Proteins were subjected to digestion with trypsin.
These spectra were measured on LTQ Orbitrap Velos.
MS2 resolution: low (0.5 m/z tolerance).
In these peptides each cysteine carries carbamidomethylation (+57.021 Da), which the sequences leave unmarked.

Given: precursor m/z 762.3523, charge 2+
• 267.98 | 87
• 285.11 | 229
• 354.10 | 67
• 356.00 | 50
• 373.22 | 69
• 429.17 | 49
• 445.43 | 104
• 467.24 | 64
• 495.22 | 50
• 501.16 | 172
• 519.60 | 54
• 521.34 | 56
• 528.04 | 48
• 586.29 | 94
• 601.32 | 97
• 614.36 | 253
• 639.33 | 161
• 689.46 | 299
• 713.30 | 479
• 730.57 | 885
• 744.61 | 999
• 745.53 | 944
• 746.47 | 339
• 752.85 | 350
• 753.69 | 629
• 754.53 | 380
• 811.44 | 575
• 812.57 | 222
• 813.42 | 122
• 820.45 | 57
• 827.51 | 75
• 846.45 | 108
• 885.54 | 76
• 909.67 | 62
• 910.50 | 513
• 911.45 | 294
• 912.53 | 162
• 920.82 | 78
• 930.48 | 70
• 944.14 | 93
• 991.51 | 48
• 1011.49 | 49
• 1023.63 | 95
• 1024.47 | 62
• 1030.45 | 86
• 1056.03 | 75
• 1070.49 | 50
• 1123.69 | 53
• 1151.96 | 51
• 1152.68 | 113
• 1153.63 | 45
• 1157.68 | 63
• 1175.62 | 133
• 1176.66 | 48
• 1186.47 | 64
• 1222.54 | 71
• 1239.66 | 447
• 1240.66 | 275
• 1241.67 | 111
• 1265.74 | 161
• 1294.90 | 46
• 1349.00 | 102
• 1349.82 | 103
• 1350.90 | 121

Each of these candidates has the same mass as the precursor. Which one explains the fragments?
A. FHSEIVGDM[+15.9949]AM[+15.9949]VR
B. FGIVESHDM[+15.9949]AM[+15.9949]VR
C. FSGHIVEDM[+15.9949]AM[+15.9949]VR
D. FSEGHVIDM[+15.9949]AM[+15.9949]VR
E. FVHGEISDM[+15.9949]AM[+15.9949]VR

FHSEIVGDM[+15.9949]AM[+15.9949]VR, choice A.

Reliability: secure
Ions assigned: 285.11 = b2, 354.10 = b3-H2O, 501.16 = b4, 586.29 = a5, 614.36 = b5, 639.33 = y5, 713.30 = b6, 753.69 = precursor-H2O++, 811.44 = y7, 812.57 = y7 iso1, 885.54 = b8, 910.50 = y8, 911.45 = y8 iso1, 1023.63 = y9, 1024.47 = y9 iso1, 1152.68 = y10, 1153.63 = y10 iso1, 1239.66 = y11, 1240.66 = y11 iso1, 1349.82 = b12